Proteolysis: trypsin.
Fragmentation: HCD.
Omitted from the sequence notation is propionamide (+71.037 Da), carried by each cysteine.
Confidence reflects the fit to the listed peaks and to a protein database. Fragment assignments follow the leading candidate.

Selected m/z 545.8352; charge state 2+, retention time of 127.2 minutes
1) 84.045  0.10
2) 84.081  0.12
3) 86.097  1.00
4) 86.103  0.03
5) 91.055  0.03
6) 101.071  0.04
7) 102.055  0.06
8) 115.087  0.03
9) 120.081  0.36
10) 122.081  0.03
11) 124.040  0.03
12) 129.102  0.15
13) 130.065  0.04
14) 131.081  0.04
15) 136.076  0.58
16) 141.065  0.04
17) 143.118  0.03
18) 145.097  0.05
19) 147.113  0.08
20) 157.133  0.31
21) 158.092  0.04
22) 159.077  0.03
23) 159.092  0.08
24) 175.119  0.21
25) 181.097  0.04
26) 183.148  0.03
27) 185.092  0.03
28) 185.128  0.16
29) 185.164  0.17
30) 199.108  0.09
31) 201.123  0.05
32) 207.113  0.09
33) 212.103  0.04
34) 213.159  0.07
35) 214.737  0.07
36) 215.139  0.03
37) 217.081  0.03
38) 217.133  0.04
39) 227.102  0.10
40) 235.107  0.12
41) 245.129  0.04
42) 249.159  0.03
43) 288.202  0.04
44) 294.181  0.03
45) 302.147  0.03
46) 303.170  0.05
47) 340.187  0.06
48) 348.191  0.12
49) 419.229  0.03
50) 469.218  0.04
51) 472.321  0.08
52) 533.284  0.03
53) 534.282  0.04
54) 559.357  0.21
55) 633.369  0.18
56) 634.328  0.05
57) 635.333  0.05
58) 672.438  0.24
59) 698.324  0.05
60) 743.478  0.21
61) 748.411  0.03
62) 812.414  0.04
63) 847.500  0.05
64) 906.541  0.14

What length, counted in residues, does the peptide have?
Residue count: 10.

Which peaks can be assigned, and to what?
175.119: y1 +R, 288.202: y2 +L, 472.321: y4 +AL, 559.357: y5 +S, 672.438: y6 +L, 743.478: y7 +A, 906.541: y8 +Y, 185.128: b2 +AL, 348.191: b3 +Y, 419.229: b4 +A, 158.092: y1-NH3, 157.133: a2, 131.081: int SA-CO, 141.065: int SA-H2O, 159.077: int SA, 201.123: int LS, 207.113: int YA-CO, 235.107: int YA, 86.097: L/I immonium, 136.076: Y immonium

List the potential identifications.
ALYALSALLR
Estimated probability: 0.99

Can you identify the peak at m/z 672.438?
m/z 672.438 is identified as y6, representing the last 6 residues (LSALLR), charge 1+.

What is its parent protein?
Protein HGH1 homolog (PANT1444_LOCUS237, A0A7S0DYF9, Phaeocystis antarctica), residues 20 to 29.

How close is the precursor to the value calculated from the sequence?
Expected m/z 545.8346; deviation +1.1 ppm.

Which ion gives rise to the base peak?
The peak at m/z 86.097 comes from L/I immonium, that is, the immonium ion of leucine or isoleucine.